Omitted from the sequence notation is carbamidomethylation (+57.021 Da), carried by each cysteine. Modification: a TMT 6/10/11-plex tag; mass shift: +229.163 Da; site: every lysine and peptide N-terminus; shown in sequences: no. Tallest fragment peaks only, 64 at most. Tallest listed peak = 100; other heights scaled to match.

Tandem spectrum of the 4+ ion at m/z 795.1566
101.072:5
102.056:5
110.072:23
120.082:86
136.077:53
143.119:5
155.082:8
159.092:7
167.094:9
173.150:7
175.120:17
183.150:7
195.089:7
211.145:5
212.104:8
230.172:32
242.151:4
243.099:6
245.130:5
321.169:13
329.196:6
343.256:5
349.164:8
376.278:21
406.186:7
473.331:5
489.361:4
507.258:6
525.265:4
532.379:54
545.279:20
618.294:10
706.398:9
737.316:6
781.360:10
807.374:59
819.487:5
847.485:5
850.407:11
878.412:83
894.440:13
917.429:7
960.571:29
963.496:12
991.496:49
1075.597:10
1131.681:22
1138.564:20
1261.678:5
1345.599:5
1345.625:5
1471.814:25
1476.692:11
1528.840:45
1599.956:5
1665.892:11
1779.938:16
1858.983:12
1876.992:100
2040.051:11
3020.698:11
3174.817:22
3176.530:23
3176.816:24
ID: AEDFDAIFYPGGHGPLWDLAEDKR
Estimated probability: 99%
Competing matches: none
Mods: only the fixed ones | Elemental formula: C141[13C]8H215N33[15N]2O42 | Error: -0.0 ppm | Matched intensity: 74% | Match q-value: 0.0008 | Measured neutral mass: 3176.597 Da
Fragment assignments: 1876.992 y(15)+; 120.082 Imm-F; 878.412 b(6)+; 807.374 b(5)+; 532.379 y(2)+; 136.077 Imm-Y; 991.496 b(7)+; 1528.840 y(11)+; 230.172 cleaved tag; 960.571 y(6)+; 1471.814 y(10)+; 110.072 Imm-H; 1138.564 b(8)+; 545.279 b(3)+; 175.120 y(1)+; 1779.938 y(14)+; 1858.983 y(15)-H2O+; 963.496 a(7)+; 1665.892 y(12)+; 2040.051 y(16)+; 1075.597 y(7)+; 167.094 internal GH-CO; 155.082 internal PG; 212.104 internal PGG; 349.164 internal PGGH; 195.089 internal GH; 183.150 internal PL-CO; 406.186 internal PGGHG; 159.092 Imm-W; 847.485 y(5)+; 1261.678 y(8)+; 211.145 internal PL; 102.056 Imm-E

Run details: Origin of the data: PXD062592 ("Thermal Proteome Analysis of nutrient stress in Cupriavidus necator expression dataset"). The biological source of the sample is Cupriavidus necator H16. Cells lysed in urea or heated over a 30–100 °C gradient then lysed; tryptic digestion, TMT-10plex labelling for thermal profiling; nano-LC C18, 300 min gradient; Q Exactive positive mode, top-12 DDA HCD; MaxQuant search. Sample conditions: strain: H16; material: cells. Proteins were digested with trypsin. Data acquired on Q Exactive. Fragment m/z values are singly charged equivalents where a charge could be assigned, and as recorded otherwise.